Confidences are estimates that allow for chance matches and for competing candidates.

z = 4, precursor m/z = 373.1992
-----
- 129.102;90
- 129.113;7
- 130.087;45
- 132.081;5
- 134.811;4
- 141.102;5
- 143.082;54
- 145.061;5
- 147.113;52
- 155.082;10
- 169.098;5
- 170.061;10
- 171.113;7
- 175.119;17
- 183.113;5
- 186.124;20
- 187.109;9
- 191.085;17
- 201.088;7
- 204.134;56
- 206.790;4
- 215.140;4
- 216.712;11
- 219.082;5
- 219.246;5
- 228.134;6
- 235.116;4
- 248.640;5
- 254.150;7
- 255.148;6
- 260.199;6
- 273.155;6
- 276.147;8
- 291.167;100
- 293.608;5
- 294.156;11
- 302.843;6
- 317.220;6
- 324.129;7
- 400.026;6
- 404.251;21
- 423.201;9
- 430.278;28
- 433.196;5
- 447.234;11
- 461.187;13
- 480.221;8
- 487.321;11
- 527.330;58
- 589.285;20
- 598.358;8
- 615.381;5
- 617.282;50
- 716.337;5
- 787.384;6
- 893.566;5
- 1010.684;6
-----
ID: GVHEGHVAAEVISGK - 99%
Monoisotopic mass: 1488.7685 Da | Cleavages seen: 9 of 14 | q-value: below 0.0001 | From protein: Dihydrolipoyl dehydrogenase (lpdA, B4F0Y6) | Position in protein: 324-338 | Precursor neutral mass: 1488.768 Da | Order not shown by the fragments: G1-H3, V7-A8, A9-V11
Labelled peaks:
291.17 → y3
129.10 → a2
204.13 → y2
143.08 → internal-AA
147.11 → y1
617.28 → b6
130.09 → y1-NH3
404.25 → y4
186.12 → y2-H2O
589.29 → a6
461.19 → internal-HEGH
294.16 → b3
187.11 → y2-NH3
423.20 → b4
276.15 → b3-H2O
480.22 → b5
324.13 → internal-HEG
201.09 → internal-AE
171.11 → internal-VA
787.38 → b8
273.16 → y3-H2O
145.06 → internal-SG

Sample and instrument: Species listed for the study: Candida albicans and Proteus mirabilis HI4320. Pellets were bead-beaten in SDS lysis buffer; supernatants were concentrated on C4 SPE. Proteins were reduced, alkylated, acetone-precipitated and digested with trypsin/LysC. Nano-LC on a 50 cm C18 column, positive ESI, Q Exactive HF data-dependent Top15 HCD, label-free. Conditions of this sample: strain: HI4320; medium: KBM cell culture medium; treatment: none (unconditioned medium); time: 5 h. Digestion: trypsin. The mass spectrometer was Q Exactive HF.